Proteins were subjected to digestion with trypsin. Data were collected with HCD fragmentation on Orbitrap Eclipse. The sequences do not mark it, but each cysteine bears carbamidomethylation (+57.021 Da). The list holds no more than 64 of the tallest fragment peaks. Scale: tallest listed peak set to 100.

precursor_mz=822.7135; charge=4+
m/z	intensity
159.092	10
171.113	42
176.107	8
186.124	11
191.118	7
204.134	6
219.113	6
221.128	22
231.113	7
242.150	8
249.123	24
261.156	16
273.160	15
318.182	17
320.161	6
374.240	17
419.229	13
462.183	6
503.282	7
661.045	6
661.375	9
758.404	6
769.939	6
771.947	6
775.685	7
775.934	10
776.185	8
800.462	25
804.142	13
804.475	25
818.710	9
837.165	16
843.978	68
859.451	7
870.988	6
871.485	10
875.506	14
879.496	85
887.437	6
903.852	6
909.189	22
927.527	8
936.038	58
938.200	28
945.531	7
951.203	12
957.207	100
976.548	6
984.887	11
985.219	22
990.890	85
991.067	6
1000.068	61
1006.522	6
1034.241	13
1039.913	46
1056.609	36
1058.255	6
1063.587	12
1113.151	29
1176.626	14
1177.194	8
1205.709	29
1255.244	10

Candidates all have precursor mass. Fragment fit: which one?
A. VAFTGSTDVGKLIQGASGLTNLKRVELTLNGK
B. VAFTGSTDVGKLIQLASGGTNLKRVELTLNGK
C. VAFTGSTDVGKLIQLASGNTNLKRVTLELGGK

Answer: C
Matches among the b and y ions: 21 for A, 25 for B and 28 for C.

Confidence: firm
Fragment ions:
171.11  b2
186.12  y2-H2O
191.12  AF-CO internal
204.13  y2
219.11  AF internal
221.13  FT-CO internal
231.11  FT-H2O internal
242.15  IQ internal
249.12  FT internal
261.16  y3
318.18  b3
320.16  AFT internal
374.24  y4
419.23  b4
503.28  y5
771.95  y14^2+
800.46  y15^2+
804.14  y23^3+
804.48  y23^3+ isotope
837.17  y24^3+
843.98  y16^2+
870.99  y17-NH3^2+
871.49  y17-NH3^2+ isotope
875.51  y25^3+
879.50  y17^2+
909.19  y26^3+
927.53  y18-NH3^2+
936.04  y18^2+
938.20  y27^3+
957.21  y28^3+
990.89  y29^3+
991.07  y19-H2O^2+
1000.07  y19^2+
1039.91  y30^3+
1056.61  y20^2+
1063.59  y31^3+
1113.15  y21^2+
1176.63  b12
1177.19  y22^2+
1205.71  y23^2+
1255.24  y24^2+